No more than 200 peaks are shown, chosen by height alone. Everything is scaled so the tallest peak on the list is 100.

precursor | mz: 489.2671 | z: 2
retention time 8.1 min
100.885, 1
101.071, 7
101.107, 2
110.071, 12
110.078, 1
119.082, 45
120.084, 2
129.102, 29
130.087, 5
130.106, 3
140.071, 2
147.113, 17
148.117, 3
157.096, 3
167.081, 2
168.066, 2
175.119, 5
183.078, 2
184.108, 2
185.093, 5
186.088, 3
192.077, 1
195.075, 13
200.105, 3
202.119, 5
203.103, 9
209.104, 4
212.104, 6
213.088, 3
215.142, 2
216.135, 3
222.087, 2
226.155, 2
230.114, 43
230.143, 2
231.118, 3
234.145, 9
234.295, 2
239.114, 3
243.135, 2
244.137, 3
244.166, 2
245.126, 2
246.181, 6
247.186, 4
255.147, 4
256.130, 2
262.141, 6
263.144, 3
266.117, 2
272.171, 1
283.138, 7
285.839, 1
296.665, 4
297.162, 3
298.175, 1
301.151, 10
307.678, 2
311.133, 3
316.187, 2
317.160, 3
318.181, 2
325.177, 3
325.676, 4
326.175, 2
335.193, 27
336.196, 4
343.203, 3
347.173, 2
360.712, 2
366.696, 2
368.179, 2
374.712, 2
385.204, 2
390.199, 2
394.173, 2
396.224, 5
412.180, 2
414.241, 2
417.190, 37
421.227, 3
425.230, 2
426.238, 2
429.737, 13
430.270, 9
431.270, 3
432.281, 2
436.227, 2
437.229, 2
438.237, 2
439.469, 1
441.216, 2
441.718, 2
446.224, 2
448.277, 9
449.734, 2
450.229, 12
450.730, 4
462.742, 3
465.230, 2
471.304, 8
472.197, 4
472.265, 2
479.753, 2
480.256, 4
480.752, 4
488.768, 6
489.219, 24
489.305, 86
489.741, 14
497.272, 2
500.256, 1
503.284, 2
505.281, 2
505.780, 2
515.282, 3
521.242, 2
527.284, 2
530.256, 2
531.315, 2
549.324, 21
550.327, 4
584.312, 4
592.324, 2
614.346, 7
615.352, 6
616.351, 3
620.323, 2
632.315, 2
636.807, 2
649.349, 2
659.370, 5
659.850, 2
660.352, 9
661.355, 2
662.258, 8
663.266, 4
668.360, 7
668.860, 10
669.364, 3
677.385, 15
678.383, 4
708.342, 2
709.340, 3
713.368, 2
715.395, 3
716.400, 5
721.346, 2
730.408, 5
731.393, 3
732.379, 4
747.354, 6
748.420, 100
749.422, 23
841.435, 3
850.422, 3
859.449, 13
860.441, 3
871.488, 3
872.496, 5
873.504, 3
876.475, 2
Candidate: TQAQTITSK (0.99)
Elemental formula: C40H72N12O16
Monoisotopic mass: 976.5189 Da
Error: +0.7 ppm
Matched intensity: 44%
Cleavages seen: 8 of 8
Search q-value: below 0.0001
Species: Akkermansia muciniphila
Precursor neutral mass: 976.520 Da
Order not shown by the fragments: none
Annotation: 147.113 y1, 234.145 y2, 335.193 y3, 448.277 y4, 549.324 y5, 677.385 y6, 748.420 y7, 374.712 y7^2+, 876.475 y8, 230.114 b2, 301.151 b3, 530.256 b5, 129.102 y1-18, 130.087 y1-17, 216.135 y2-18, 430.270 y4-18, 531.315 y5-18, 659.370 y6-18, 660.352 y6-17, 730.408 y7-18, 731.393 y7-17, 859.449 y8-17, 429.737 y8-18^2+, 212.104 b2-18, 213.088 b2-17, 283.138 b3-18, 412.180 b4-17, 202.119 a2, 480.256 p-18^2+, 480.752 p-17^2+, 200.105 internal QA, 298.175 internal TIT-18, 316.187 internal TIT, 101.071 imm Q, 101.107 imm K, 130.106 y1-18 isotope, 148.117 y1 isotope, 231.118 b2 isotope, 336.196 y3 isotope, 431.270 y4-18 isotope, 550.327 y5 isotope, 661.355 y6-17 isotope, 678.383 y6 isotope, 749.422 y7 isotope

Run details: Source species: Akkermansia muciniphila ATCC BAA-835. The enzyme used for digestion was trypsin. Fragmentation: HCD; instrument: Orbitrap Exploris 480.